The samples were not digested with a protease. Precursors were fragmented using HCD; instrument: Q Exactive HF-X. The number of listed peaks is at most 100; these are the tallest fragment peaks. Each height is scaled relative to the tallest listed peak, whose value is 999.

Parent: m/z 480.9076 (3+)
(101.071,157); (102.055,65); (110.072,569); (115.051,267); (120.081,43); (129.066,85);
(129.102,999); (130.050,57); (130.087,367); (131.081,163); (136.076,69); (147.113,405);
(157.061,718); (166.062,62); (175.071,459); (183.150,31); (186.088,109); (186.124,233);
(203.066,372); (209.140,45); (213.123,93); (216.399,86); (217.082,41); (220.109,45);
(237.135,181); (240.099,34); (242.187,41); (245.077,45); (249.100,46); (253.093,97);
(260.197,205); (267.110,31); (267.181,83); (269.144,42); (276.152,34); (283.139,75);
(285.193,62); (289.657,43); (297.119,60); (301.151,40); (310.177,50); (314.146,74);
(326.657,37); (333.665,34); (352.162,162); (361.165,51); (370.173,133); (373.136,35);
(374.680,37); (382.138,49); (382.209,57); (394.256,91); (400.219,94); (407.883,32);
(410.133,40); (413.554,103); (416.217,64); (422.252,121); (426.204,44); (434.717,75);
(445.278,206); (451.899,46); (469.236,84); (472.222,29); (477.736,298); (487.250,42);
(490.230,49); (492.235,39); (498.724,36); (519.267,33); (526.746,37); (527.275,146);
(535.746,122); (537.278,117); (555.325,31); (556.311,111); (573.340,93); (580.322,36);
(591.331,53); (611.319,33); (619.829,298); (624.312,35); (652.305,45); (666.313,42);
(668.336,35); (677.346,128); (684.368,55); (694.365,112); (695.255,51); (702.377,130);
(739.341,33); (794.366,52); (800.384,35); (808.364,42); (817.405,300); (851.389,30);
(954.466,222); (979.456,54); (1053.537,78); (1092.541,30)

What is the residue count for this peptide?
The peptide is 13 residues long.

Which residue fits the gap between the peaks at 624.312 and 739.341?
The match is aspartate (D): gap 115.029, residue mass 115.027.

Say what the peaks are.
147.113 y1
260.197 y2
445.278 y4
573.340 y5
702.377 y6
817.405 y7
954.466 y8
477.736 y8++
1053.537 y9
527.275 y9++
619.829 y11++
413.554 y11+++
677.346 y12++
451.899 y12+++
203.066 b2
487.250 b5
624.312 b6
739.341 b7
370.173 b7++
498.724 b9++
129.102 y1-H2O
130.087 y1-NH3
242.187 y2-H2O
556.311 y5-NH3
684.368 y6-H2O
800.384 y7-NH3
611.319 y11-NH3++
668.336 y12-H2O++
469.236 b5-H2O
361.165 b7-H2O++
175.071 a2
186.088 internal-QG
186.124 internal-GK
209.140 internal-VH-CO
217.082 internal-DE-CO
237.135 internal-VH
245.077 internal-DE
253.093 internal-HD
285.193 internal-GKV
301.151 internal-DGK
314.146 internal-QGQ
352.162 internal-VHD
373.136 internal-DEQ
382.138 internal-HDE
400.219 internal-DGKV
422.252 internal-GKVH
101.071 Imm-Q
102.055 Imm-E
110.072 Imm-H

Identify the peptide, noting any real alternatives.
* SDGKVHDEQGQLK	99%